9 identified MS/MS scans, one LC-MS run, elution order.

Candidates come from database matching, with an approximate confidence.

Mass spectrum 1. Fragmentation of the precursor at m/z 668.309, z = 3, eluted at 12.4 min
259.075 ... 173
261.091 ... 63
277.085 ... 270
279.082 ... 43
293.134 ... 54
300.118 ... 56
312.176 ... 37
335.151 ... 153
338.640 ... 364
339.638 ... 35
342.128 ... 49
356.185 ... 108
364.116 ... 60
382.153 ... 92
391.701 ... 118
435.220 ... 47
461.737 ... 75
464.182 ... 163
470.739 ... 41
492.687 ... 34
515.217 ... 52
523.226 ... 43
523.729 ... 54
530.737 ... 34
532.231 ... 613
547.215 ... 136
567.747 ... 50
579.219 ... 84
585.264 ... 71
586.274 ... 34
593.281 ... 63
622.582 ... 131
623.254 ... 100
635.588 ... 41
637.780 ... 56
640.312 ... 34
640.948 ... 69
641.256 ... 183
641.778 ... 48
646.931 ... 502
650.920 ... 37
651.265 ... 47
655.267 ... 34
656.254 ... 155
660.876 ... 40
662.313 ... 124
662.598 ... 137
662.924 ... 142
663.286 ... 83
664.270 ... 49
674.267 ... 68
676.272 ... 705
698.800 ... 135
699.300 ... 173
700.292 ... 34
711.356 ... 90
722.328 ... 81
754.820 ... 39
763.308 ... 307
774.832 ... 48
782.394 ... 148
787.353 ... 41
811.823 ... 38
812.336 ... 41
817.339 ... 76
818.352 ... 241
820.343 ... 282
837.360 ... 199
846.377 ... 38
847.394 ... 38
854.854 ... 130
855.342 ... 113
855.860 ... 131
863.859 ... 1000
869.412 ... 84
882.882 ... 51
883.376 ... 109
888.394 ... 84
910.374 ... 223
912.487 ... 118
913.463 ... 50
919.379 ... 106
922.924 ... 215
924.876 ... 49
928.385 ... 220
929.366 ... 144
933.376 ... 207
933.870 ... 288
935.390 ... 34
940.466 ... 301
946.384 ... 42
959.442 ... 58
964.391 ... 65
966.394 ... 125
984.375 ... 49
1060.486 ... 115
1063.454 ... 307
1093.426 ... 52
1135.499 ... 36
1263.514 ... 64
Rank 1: SAPMRPSAAAPEDEETTSR
ID confidence: 90%
Backbone bonds with an ion: 8 of 18; Order not fixed by the main ion series: S1-A2, P3-P6, S7-A9, E15-R19
Fragment ions:
- int PED, 342.128
- b9++, 435.220
- b10-H2O++, 461.737
- b10++, 470.739
- y9-H2O++, 523.226
- y9-H2O++ isotope, 523.729
- y9++, 532.231
- y10++, 567.747
- y5+, 593.281
- b6+, 640.312
- p-H2O+++, 662.313
- y6+, 722.328
- b16-NH3++, 812.336
- y7-NH3+, 820.343
- y7+, 837.360
- y17++, 922.924
- b10+, 940.466
- y8+, 966.394
- y9+, 1063.454
Likely also present: M(ox)ESNENRTDFSPDEC(cam)R, 3+, precursor 668.27. Ions: b2+ 277.085, y2+ 335.151, b3+ 364.116, y4+ 579.219, y5+ 676.272, y6+ 763.308, y7+ 910.374, b9+ 1093.426

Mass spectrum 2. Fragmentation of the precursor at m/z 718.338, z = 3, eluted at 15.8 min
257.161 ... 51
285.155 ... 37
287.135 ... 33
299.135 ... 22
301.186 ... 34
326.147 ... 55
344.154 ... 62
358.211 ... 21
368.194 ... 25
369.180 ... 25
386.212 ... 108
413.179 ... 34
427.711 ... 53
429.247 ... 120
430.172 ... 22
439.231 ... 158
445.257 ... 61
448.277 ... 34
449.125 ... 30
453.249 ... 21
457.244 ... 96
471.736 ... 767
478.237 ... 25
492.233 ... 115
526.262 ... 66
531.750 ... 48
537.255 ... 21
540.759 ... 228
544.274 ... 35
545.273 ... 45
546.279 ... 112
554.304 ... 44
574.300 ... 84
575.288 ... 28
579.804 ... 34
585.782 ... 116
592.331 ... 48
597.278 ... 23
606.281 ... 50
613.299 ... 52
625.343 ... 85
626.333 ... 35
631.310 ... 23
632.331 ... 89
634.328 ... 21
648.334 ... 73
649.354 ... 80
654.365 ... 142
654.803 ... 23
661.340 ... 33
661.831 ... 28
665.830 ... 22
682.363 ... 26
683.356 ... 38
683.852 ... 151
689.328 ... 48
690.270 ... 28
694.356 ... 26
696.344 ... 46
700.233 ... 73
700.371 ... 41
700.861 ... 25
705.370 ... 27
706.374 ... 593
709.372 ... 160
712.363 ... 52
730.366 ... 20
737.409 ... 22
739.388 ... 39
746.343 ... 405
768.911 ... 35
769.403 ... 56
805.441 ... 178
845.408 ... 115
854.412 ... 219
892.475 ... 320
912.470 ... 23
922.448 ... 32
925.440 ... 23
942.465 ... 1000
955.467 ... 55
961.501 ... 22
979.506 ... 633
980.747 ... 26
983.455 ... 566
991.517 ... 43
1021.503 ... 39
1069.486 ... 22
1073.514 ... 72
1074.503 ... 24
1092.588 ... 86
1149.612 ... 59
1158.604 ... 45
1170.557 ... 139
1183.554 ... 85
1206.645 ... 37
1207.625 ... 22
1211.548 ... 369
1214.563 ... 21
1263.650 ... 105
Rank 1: SAARPAAGGDEPMPVGDEGGGVR
ID confidence: 99%
Backbone bonds with an ion: 14 of 22; Order not fixed by the main ion series: S1-R4, P5-A6, G19-R23
Fragment ions:
- y2-NH3+, 257.161
- b4+, 386.212
- b10++, 427.711
- y5+, 445.257
- y10++, 471.736
- b11++, 492.233
- b12-H2O++, 531.750
- y11++, 537.255
- b12++, 540.759
- b6+, 554.304
- y6+, 574.300
- y12++, 585.782
- b13-H2O++, 597.278
- b13++, 606.281
- b7+, 625.343
- a8+, 654.365
- b14++, 654.803
- b8+, 682.363
- y7+, 689.328
- b9+, 739.388
- y8+, 746.343
- y9+, 845.408
- b10+, 854.412
- y10-NH3+, 925.440
- y10+, 942.465
- b11+, 983.455
- y11+, 1073.514
- y12+, 1170.557
- a13+, 1183.554
- b13+, 1211.548
Likely also present: ATGGGLSSVGGGSSTIK, 2+, precursor 718.37. Ions: b4+ 287.135, y4+ 448.277, b6+ 457.244, b7+ 544.274, y6+ 592.331, y7+ 649.354, y8+ 706.374, y9+ 805.441, y10+ 892.475, y11+ 979.506, y12+ 1092.588, y13+ 1149.612, y15+ 1263.650

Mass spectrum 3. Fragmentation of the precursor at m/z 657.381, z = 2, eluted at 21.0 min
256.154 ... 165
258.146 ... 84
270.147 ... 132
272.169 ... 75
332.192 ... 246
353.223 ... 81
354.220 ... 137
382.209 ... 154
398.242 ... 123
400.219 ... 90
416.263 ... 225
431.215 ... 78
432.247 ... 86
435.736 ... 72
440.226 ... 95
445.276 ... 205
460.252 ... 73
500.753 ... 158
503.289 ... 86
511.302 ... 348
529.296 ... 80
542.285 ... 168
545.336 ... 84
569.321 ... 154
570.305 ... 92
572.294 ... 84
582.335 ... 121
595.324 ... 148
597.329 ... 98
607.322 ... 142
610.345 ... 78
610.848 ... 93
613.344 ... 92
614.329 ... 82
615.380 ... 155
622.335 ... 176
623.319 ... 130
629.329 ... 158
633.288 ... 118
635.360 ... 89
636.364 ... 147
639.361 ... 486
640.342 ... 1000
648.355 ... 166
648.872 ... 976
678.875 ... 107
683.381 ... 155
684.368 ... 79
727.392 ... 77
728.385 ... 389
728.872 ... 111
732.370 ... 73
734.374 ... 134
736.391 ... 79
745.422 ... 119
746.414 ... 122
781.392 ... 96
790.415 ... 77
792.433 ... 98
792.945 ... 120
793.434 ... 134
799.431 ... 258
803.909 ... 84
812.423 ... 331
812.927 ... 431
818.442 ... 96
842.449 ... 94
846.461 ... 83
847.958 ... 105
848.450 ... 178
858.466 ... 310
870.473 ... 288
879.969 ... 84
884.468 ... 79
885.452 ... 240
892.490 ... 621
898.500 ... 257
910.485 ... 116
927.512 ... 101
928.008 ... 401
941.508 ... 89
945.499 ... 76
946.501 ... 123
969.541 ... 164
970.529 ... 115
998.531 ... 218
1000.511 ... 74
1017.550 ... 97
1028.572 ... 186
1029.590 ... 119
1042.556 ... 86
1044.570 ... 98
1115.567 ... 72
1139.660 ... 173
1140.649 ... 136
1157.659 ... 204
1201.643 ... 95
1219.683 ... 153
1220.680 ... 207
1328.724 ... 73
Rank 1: RLVAELSEAVAR
ID confidence: 99%
Backbone bonds with an ion: 7 of 11; Order not fixed by the main ion series: A4-E5, L6-E8, V10-A11
Fragment ions:
- y4+, 416.263
- y6-H2O+, 614.329
- p-NH3++, 648.872
- y7-NH3+, 728.385
- y7+, 745.422
- b8+, 898.500
- y9+, 945.499
- b9+, 969.541
- y10+, 1044.570
- b11+, 1139.660
- y11+, 1157.659
Likely also present: KVAESGGVAAAGLDQAVIGQK, 3+, precursor 657.03. Ions: y3+ 332.192, y4+ 445.276, y6+ 615.380, b7+ 629.329, b9+ 799.431, y8+ 858.466, b10+ 870.473, b11+ 941.508, b12+ 998.531, y10+ 1028.572

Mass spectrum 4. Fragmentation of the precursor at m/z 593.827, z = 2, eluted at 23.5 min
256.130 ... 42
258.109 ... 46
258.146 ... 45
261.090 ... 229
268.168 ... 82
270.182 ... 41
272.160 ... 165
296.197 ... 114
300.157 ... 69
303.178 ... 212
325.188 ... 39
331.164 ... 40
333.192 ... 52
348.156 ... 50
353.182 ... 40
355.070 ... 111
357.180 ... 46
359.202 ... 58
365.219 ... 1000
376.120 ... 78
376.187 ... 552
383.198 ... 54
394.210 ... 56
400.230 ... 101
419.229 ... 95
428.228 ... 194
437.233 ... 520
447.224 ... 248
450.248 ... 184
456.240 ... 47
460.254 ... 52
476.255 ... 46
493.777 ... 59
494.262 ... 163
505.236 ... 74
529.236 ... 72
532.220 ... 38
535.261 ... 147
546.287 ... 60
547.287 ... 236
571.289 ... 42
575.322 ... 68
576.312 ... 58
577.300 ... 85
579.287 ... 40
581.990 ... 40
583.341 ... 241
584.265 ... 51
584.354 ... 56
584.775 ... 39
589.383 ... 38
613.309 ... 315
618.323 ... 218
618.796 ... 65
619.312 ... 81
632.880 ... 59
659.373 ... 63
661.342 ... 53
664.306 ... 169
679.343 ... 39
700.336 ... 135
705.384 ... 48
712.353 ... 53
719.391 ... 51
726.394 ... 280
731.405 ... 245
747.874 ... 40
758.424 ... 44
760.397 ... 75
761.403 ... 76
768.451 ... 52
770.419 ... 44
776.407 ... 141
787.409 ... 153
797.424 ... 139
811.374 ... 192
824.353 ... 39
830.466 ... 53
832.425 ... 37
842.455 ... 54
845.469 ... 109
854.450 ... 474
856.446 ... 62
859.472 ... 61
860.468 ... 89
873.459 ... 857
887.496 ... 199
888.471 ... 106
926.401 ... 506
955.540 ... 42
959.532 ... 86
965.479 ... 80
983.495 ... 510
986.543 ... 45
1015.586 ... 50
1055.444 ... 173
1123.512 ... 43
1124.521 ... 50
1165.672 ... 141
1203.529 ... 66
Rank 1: GEIGVILSDQR
ID confidence: 90%
Backbone bonds with an ion: 6 of 10; Order not fixed by the main ion series: G1-I3, S8-D9, Q10-R11
Fragment ions:
- a3+, 272.160
- b3+, 300.157
- y2+, 303.178
- b4+, 357.180
- b5+, 456.240
- y4+, 505.236
- y5+, 618.323
- y6+, 731.405
- y7+, 830.466
- y8+, 887.496
Likely also present: MEDFESSWR, 2+, precursor 593.75. Ions: b2+ 261.090, b3+ 376.120, y4+ 535.261, y5+ 664.306, y6+ 811.374, y7+ 926.401, y8+ 1055.444

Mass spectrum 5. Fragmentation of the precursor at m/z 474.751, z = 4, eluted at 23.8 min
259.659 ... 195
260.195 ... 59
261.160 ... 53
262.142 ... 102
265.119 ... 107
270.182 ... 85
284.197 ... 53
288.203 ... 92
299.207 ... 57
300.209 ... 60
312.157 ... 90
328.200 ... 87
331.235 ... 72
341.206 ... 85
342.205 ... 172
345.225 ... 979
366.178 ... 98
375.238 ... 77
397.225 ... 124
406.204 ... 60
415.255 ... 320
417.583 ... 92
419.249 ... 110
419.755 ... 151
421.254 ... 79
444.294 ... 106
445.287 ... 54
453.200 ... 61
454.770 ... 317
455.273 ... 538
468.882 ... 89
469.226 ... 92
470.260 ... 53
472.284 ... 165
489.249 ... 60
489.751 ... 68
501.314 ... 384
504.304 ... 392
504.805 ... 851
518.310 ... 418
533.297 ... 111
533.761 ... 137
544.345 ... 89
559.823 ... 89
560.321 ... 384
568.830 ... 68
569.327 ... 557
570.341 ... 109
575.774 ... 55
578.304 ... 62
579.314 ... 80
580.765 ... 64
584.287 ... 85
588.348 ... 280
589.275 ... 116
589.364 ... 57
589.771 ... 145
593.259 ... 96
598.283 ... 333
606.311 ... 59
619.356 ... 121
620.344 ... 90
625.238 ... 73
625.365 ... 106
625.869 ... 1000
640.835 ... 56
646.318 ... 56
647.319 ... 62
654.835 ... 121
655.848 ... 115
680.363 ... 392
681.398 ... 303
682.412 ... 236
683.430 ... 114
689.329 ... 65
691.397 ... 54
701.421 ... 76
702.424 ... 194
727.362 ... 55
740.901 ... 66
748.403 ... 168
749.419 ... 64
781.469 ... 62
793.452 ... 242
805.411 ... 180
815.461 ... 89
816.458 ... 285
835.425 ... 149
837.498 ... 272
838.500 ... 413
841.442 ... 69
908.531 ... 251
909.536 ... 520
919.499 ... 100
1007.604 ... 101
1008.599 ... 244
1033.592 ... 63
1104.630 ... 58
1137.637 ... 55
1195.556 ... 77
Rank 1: DLHDKLTNEEISGVLGR
ID confidence: 90%
Backbone bonds with an ion: 7 of 16; Order not fixed by the main ion series: D1-H3, D4-E9, L15-R17
Fragment ions:
- int GVL, 270.182
- y3-NH3+, 328.200
- y3+, 345.225
- b3+, 366.178
- y4+, 444.294
- y5+, 501.314
- b9++, 533.761
- y6-H2O+, 570.341
- y6+, 588.348
- b10-H2O++, 589.275
- b10-NH3++, 589.771
- b10++, 598.283
- b11-NH3++, 646.318
- b12-H2O++, 689.329
- b10+, 1195.556
Likely also present: AVLEVAGVHNVLAK, 3+, precursor 473.95. Ions: b3+ 284.197, y3+ 331.235, y5+ 544.345, y8+ 837.498, y9+ 908.531, y10+ 1007.604

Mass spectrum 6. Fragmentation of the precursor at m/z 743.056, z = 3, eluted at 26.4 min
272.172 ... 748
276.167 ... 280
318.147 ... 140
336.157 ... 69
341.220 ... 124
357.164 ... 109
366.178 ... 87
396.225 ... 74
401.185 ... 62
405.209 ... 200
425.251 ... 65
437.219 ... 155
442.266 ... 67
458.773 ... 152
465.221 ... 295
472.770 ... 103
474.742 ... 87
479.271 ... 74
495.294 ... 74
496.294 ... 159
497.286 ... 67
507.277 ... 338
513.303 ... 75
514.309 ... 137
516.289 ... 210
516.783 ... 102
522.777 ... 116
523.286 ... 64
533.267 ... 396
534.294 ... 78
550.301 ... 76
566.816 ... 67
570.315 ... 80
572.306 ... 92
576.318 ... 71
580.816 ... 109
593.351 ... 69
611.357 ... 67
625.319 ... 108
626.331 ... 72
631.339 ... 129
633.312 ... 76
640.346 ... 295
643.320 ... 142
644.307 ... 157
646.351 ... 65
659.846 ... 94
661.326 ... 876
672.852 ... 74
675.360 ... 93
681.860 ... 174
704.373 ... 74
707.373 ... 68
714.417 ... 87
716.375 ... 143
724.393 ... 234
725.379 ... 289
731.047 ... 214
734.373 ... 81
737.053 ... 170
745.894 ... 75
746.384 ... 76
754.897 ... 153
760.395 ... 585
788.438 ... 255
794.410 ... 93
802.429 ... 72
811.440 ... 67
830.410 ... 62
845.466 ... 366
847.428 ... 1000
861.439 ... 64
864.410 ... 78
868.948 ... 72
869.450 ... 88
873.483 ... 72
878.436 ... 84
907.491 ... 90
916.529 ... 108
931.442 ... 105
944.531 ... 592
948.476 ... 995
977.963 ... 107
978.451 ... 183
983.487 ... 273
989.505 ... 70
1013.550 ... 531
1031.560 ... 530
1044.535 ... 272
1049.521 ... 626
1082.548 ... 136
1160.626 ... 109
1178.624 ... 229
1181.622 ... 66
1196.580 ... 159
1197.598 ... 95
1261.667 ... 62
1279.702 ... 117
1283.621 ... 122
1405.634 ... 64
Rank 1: AGAGAHPLLGVSFTTSVQQETR
ID confidence: 99%
Backbone bonds with an ion: 14 of 21; Order not fixed by the main ion series: A1-H6, P7-L8, T21-R22
Fragment ions:
- y2+, 276.167
- int SFT-H2O, 318.147
- int SFT, 336.157
- y3+, 405.209
- b6+, 465.221
- b11++, 472.770
- y8++, 474.742
- b12-H2O++, 507.277
- b12++, 516.289
- y4+, 533.267
- b13-H2O++, 580.816
- b14-H2O++, 631.339
- y11-H2O++, 633.312
- b14++, 640.346
- y5-H2O+, 643.320
- y5-NH3+, 644.307
- y5+, 661.326
- b8+, 675.360
- b15-H2O++, 681.860
- b16-H2O++, 725.379
- b16++, 734.373
- p-H2O+++, 737.053
- y6+, 760.395
- b9+, 788.438
- y7-NH3+, 830.410
- b10+, 845.466
- y7+, 847.428
- y8-NH3+, 931.442
- b11+, 944.531
- y8+, 948.476
- b12-H2O+, 1013.550
- b12+, 1031.560
- y9+, 1049.521
- b13-H2O+, 1160.626
- b13+, 1178.624
- y10+, 1196.580
- b14-H2O+, 1261.667
- y11+, 1283.621

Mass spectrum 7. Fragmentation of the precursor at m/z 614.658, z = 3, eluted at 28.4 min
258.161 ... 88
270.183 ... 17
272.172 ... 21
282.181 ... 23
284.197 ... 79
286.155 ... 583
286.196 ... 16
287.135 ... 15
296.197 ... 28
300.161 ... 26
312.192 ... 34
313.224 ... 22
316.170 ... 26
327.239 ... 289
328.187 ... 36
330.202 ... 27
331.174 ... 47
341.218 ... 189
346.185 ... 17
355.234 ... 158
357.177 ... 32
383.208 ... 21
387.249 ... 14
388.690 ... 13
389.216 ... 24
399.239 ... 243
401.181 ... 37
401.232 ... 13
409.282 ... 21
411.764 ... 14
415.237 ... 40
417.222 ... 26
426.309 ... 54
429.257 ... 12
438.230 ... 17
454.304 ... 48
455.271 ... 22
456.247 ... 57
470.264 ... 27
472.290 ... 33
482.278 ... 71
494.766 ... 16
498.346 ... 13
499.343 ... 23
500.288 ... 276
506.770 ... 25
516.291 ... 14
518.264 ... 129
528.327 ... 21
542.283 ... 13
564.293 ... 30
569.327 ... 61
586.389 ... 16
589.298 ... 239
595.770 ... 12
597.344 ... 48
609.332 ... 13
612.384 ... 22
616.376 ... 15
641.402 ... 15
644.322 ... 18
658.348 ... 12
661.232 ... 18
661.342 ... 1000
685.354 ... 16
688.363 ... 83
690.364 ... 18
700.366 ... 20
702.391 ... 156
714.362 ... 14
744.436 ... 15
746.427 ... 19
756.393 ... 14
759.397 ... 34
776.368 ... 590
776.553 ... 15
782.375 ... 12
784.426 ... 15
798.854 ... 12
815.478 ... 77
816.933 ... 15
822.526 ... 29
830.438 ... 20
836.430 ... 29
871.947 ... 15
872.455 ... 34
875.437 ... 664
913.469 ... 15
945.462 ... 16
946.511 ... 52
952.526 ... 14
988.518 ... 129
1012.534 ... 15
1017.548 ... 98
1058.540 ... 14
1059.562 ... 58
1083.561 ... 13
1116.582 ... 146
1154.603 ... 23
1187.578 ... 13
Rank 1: VAEVQKELDAAVAEVDR
ID confidence: 90%
Backbone bonds with an ion: 12 of 16; Order not fixed by the main ion series: E3-Q5, V15-R17
Fragment ions:
- b6++, 328.187
- y3+, 389.216
- b9++, 506.770
- y4+, 518.264
- b10++, 542.283
- y5+, 589.298
- y12++, 658.348
- y6+, 688.363
- y7+, 759.397
- b7+, 784.426
- y8+, 830.438
- y15++, 836.430
- y16++, 871.947
- y9+, 945.462
- b9+, 1012.534
- y10+, 1058.540
- b10+, 1083.561
- b11+, 1154.603
- y11+, 1187.578
Likely also present: IGAIVDPFANGR, 2+, precursor 615.33. Ions: y3+ 346.185, b4+ 355.234, y4+ 417.222, b5+ 454.304, b6+ 569.327, y6+ 661.342, y7+ 776.368, y8+ 875.437, y9+ 988.518, y10+ 1059.562, y11+ 1116.582

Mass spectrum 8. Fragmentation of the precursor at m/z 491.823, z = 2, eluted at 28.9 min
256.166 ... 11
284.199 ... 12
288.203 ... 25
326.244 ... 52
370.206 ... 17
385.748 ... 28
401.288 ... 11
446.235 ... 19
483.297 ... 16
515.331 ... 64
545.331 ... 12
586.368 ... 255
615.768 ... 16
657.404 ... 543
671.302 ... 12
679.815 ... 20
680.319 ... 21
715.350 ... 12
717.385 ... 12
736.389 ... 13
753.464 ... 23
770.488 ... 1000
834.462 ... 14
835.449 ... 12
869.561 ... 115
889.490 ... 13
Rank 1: IVIAANLLR
ID confidence: 99%
Backbone bonds with an ion: 7 of 8; Order not fixed by the main ion series: L8-R9
Fragment ions:
- int IAA, 256.166
- int VIA, 284.199
- y2+, 288.203
- b3+, 326.244
- int IAAN, 370.206
- y7++, 385.748
- y3+, 401.288
- y4+, 515.331
- y5+, 586.368
- y6+, 657.404
- y7-NH3+, 753.464
- y7+, 770.488
- y8+, 869.561

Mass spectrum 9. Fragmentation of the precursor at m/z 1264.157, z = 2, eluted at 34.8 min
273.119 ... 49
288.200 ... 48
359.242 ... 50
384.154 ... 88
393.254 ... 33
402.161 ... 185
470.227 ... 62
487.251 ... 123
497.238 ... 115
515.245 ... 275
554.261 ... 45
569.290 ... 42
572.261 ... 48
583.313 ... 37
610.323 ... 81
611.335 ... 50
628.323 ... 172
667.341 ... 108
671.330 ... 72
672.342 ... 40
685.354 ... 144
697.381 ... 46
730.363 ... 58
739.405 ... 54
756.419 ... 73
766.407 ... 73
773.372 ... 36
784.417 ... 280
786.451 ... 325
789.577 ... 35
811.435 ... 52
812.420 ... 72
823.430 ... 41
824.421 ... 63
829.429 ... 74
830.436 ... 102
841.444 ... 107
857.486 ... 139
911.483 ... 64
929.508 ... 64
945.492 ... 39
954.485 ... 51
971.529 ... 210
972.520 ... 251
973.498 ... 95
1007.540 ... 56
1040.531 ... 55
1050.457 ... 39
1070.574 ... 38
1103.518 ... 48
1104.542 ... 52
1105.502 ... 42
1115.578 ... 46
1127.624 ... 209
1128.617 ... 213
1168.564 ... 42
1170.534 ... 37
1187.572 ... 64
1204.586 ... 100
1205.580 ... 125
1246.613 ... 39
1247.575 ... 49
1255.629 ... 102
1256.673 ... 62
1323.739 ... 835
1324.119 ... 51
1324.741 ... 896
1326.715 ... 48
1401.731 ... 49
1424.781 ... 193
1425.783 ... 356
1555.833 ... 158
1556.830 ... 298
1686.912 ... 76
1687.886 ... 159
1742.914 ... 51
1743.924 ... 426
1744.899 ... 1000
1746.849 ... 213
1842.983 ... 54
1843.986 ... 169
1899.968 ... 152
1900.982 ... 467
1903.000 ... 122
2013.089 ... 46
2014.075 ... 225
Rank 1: SGGAEILGVGMMTPVGVNAPSTAAAIR
ID confidence: 99%
Backbone bonds with an ion: 17 of 26; Order not fixed by the main ion series: S1-A4, P14-V15, P20-A24, I26-R27
Fragment ions:
- b4+, 273.119
- y2+, 288.200
- y3+, 359.242
- b5-H2O+, 384.154
- b5+, 402.161
- a6+, 487.251
- b6-H2O+, 497.238
- b6+, 515.245
- b7-H2O+, 610.323
- b7+, 628.323
- b8-H2O+, 667.341
- b8+, 685.354
- b9-H2O+, 766.407
- b9+, 784.417
- y8+, 786.451
- b10-H2O+, 823.430
- b10+, 841.444
- y9+, 857.486
- b11-H2O+, 954.485
- y10+, 971.529
- y11+, 1070.574
- b12+, 1103.518
- y12+, 1127.624
- y12+ isotope, 1128.617
- b13+, 1204.586
- b13+ isotope, 1205.580
- p-NH3++, 1255.629
- y14+, 1323.739
- y14+ isotope, 1324.741
- y15+, 1424.781
- y16+, 1555.833
- y19+, 1842.983
- y20+, 1899.968
- y21+, 2013.089

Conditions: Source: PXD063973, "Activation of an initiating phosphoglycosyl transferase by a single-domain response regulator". The biological source of the sample is Myxococcus xanthus DK 1622. Recorded for this sample: strain: DK1622 background; material: cells. Enzyme: trypsin. Fragmentation was carried out by HCD, with Orbitrap Exploris 480 as the instrument.